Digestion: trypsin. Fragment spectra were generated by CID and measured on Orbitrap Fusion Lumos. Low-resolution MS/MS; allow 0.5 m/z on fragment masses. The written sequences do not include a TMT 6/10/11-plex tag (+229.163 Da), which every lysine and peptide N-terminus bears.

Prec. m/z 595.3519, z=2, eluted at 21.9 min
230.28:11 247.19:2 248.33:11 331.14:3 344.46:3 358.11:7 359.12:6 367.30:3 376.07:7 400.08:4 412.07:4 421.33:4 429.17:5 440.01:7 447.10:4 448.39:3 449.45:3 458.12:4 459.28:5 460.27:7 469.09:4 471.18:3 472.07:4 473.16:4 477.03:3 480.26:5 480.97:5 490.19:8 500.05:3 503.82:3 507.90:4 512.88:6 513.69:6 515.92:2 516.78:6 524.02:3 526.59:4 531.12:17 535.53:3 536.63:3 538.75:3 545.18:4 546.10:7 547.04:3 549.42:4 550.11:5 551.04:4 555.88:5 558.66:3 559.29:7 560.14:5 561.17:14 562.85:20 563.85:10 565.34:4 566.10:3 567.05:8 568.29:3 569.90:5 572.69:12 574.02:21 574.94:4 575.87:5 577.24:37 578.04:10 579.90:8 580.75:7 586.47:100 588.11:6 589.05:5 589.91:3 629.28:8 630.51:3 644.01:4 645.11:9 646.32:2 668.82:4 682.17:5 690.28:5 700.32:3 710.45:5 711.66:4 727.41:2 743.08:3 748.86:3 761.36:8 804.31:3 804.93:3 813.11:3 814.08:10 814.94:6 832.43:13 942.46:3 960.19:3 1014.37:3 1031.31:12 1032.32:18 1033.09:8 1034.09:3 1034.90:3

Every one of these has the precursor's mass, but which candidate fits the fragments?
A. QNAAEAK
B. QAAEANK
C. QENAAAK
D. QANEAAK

B, sequence QAAEANK. The b and y ions that match come to 8 for A, 12 for B, 7 for C and 8 for D.

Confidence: 95%
Peak annotations:
376.07  y1
490.19  y2
561.17  y3
690.28  y4
761.36  y5
832.43  y6
429.17  b2
629.28  b4
700.32  b5
814.08  b6
412.07  b2-NH3
586.47  precursor-H2O^2+
814.94  b6 isotope